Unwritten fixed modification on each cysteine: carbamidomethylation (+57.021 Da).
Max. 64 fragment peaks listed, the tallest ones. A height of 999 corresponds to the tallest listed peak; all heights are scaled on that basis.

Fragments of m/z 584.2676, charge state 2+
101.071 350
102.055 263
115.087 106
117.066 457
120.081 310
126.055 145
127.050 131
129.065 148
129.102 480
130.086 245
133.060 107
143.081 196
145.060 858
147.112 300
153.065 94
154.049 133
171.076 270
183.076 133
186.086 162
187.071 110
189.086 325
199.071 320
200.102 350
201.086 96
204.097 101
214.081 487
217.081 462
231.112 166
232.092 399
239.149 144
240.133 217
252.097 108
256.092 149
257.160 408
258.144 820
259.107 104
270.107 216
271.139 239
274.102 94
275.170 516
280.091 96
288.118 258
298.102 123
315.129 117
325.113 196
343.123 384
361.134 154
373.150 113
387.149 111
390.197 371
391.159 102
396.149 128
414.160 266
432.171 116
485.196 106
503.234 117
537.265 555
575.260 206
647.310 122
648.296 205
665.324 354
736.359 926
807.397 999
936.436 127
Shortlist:
* SGSEAAQFDQK [high]
Mods: none | Monoisotopic mass: 1166.5204 Da | Error: +0.2 ppm | Bonds covered: 9 of 10 | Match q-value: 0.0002 | Organism: Brugia malayi | Observed mass: 1166.521 Da
Annotation: immonium Q = 101.07 | immonium E = 102.06 | int AA-CO = 115.09 | a2+ = 117.07 | immonium F = 120.08 | b2-H2O+ = 127.05 | y1-H2O+ = 129.10 | y1-NH3+ = 130.09 | int AA = 143.08 | b2+ = 145.06 | y1+ = 147.11 | int EA-H2O = 183.08 | int SE-CO = 189.09 | int SE-H2O = 199.07 | int AQ = 200.10 | int EA = 201.09 | a3+ = 204.10 | b3-H2O+ = 214.08 | int SE = 217.08 | b3+ = 232.09 | int GSE-H2O = 256.09 | y2-H2O+ = 257.16 | y2-NH3+ = 258.14 | int SEA-H2O = 270.11 | int AAQ = 271.14 | int GSE = 274.10 | y2+ = 275.17 | int SEA = 288.12 | b4-H2O+ = 343.12 | b4+ = 361.13 | y3+ = 390.20 | int QFD = 391.16 | b5-H2O+ = 414.16 | b5+ = 432.17 | b6-H2O+ = 485.20 | y9-H2O++ = 503.23 | y4+ = 537.27 | precursor-H2O++ = 575.26 | y5-H2O+ = 647.31 | y5-NH3+ = 648.30 | y5+ = 665.32 | y6+ = 736.36 | y7+ = 807.40 | y8+ = 936.44

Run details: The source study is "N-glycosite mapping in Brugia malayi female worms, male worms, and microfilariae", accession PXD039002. Species sampled: Brugia malayi. Recorded for this sample: material: whole worms; time: adult female; treatment: PNGase F deglycosylation in 18O water; extract: total tryptic peptides (no enrichment). The peptides result from digestion with trypsin. Tandem mass spectra were obtained on Q Exactive by means of HCD fragmentation.